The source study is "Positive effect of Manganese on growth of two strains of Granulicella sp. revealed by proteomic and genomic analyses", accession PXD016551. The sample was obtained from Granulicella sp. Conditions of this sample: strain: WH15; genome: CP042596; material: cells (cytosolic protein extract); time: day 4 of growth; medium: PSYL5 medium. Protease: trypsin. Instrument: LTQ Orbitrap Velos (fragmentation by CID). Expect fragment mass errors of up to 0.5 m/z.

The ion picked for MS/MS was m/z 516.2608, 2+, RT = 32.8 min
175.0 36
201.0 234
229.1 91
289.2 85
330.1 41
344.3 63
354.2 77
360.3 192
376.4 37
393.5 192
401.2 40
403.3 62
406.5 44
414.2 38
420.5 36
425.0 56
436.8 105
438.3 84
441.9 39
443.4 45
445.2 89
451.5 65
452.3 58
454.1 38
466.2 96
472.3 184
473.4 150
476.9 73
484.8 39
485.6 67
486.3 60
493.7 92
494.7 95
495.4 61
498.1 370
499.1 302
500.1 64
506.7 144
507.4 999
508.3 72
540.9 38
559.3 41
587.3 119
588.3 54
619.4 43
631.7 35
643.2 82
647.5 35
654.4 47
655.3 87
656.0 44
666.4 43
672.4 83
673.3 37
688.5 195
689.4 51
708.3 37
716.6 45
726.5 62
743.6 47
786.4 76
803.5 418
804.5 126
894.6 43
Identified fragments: 289.2 = y2 +NR; 360.3 = y3 +A; 587.3 = y5 +NL; 688.5 = y6 +T; 803.5 = y7 +D; 229.1 = b2 +DL; 344.3 = b3 +D; 445.2 = b4 +T; 559.3 = b5 +N; 672.4 = b6 +L; 743.6 = b7 +A; 786.4 = y7-NH3; 393.5 = y7-H2O^2+; 654.4 = b6-H2O; 655.3 = b6-NH3; 726.5 = b7-NH3; 201.0 = a2; 507.4 = p-H2O^2+; 588.3 = y5 isotope; 673.3 = b6 isotope; 689.4 = y6 isotope; 804.5 = y7 isotope
Proposed peptides:
1) DLDTNLANR: firm, 99%
Formula: C41H70N14O17
Monoisotopic mass: 1030.5043 Da
Intensity explained: 51%
Bond coverage: 6 of 8
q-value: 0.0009
From protein: 1,4-dihydroxy-6-naphtoate synthase (mqnD, A0A7W7ZHE4)
Location: 232-240
Observed mass: 1030.507 Da
Order not shown by the fragments: D1-L2, N8-R9